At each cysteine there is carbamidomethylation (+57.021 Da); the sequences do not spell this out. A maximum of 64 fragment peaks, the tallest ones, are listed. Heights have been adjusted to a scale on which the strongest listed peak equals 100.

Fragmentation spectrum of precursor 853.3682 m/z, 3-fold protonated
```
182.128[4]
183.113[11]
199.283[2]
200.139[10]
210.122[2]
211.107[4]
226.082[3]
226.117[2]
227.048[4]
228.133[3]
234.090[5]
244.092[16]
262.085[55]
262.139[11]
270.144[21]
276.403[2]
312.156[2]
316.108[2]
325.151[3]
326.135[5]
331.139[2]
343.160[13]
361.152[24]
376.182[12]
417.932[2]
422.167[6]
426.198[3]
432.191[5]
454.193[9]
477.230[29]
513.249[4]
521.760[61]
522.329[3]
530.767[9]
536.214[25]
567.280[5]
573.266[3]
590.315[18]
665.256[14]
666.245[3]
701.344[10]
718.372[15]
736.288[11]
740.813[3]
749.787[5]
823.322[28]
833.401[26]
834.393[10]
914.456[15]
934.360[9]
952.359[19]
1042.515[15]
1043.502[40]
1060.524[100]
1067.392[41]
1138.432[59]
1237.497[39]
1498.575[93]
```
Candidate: VNEVTEFAK(+42.01)TCVADESAENCDK
Posterior probability: 98%
Chemical formula: C104H164N28O43S2
Error: -4.7 ppm
Protein: Albumin (ALB, P02768)
Residues the ladder does not order: V1-E3, V4-K9, T10-C11, D21-K22
Peaks accounted for: y2+ 262.139, y3+ 422.167, y4+ 536.214, y5+ 665.256, y6+ 736.288, y7+ 823.322, y8+ 952.359, y9+ 1067.392, y10+ 1138.432, y11+ 1237.497, y13+ 1498.575, y13++ 749.787, b3+ 343.160, b9+ 1060.524, b9++ 530.767, y8-H2O+ 934.360, b3-H2O+ 325.151, b3-NH3+ 326.135, b9-H2O+ 1042.515, b9-NH3+ 1043.502, b9-H2O++ 521.760, internal-NE-H2O 226.082, internal-TC-CO 234.090, internal-NE 244.092, internal-TC 262.085, internal-TCV 361.152, internal-K(+42.01)TC 432.191, internal-VTEF 477.230

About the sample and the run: Source species: Homo sapiens. Experimental condition: material: omental adipose tissue; method: label-free, Q Exactive. Ion dissociation was performed by HCD.